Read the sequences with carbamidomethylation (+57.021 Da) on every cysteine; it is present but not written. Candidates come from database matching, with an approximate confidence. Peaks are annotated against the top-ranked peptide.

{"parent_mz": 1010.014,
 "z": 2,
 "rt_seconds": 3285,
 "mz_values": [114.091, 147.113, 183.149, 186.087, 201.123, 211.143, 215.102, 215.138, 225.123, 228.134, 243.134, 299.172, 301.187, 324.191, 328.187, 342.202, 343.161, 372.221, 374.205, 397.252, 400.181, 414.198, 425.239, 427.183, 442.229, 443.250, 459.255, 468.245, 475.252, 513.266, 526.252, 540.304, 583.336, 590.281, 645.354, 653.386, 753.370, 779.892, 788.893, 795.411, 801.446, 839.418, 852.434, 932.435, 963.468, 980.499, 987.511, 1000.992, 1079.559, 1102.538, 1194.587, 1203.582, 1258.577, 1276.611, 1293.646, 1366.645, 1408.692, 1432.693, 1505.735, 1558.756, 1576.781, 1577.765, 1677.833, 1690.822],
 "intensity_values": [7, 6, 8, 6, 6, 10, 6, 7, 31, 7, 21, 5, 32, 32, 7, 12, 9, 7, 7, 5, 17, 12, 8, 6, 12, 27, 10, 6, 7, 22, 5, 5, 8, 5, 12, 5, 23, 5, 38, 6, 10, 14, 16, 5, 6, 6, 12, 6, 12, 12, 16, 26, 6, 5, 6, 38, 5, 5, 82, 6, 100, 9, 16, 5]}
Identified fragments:
147.113 → y1+ +K
301.187 → y3+ +PG
372.221 → y4+ +A
459.255 → y5+ +S
645.354 → y7+ +SV
801.446 → y9+ +GV
987.511 → y11+ +GE
1102.538 → y12+ +D
1203.582 → y13+ +T
1366.645 → y14+ +Y
1576.781 → y16+ +PI
788.893 → y16++
1677.833 → y17+ +T
839.418 → y17++
243.134 → b2+ +[Acetyl]-VT
342.202 → b3+ +V
443.250 → b4+ +T
540.304 → b5+ +P
653.386 → b6+ +I
442.229 → y5-NH3+
779.892 → y16-H2O++
225.123 → b2-H2O+
324.191 → b3-H2O+
425.239 → b4-H2O+
114.091 → a1+
215.138 → a2+
183.149 → internal PI-CO
201.123 → internal TV
211.143 → internal PI
343.161 → internal GEGV
374.205 → internal PIY
475.252 → internal TPIY
590.281 → internal PIYTD
Peptide candidates:
#1 [Acetyl]-VTVTPIYTDGEGVSVSAPGK: 0.99
Calculated mass: 2018.0208 Da
Protein's organism: Homo sapiens
Neutral mass: 2018.013 Da
Residues the ladder does not order: V1-T2, G10-E11, G12-V13, S14-V15, P18-G19

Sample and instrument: The sample comes from Homo sapiens. The study builds a mass spectrometry based draft of the human proteome from many human tissues, body fluids and cell lines, with the aim of detecting as many proteins as possible, including 'missing proteins'. These runs appear to be the adopted collection in which each sample was split into about 24 fractions, each measured separately. Digestion was done with trypsin. Peptide fragmentation: HCD.